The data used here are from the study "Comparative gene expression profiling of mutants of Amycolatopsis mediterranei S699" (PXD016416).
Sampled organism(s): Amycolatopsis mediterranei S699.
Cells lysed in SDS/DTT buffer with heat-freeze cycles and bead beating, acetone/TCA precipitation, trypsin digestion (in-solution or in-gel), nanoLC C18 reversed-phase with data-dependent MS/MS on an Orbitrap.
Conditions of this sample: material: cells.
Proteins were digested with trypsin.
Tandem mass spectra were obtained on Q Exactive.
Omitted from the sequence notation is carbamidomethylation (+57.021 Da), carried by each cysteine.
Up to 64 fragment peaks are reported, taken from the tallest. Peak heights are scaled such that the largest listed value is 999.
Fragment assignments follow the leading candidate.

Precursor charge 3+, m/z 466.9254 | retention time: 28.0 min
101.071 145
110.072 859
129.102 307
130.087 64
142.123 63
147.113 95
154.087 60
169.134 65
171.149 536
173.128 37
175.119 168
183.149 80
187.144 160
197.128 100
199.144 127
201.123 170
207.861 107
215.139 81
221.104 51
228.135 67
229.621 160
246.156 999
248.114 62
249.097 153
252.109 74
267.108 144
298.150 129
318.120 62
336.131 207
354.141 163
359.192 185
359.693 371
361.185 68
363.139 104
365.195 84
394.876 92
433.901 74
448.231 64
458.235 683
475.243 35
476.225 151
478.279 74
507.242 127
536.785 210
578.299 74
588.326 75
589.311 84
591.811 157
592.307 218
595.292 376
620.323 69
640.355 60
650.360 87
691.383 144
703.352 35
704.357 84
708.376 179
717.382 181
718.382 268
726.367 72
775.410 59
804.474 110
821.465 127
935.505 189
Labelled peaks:
* 175.119 = y1 +R
* 246.156 = y2 +A
* 361.185 = y3 +D
* 458.235 = y4 +P
* 229.621 = y4(2+)
* 595.292 = y5 +H
* 298.150 = y5(2+)
* 708.376 = y6 +L
* 821.465 = y7 +L
* 935.505 = y8 +N
* 536.785 = y9(2+) +H
* 650.360 = y11(2+) +VQ
* 433.901 = y11(3+)
* 199.144 = b2 +VV
* 578.299 = b5 +QHN
* 691.383 = b6 +L
* 804.474 = b7 +L
* 591.811 = y10-18(2+)
* 592.307 = y10-17(2+)
* 171.149 = a2
* 228.135 = VQ internal
* 252.109 = HN internal
* 365.195 = VQH internal
* 478.279 = HNLL internal
* 101.071 = imm Q
* 110.072 = imm H
Candidate: VVQHNLLHPDAR, 99%
Modified residues: none | Precursor mass error: +1.1 ppm | Bond coverage: 11 of 11 | Species: Amycolatopsis mediterranei | Precursor neutral mass: 1397.754 Da | Order not fixed by the main ion series: none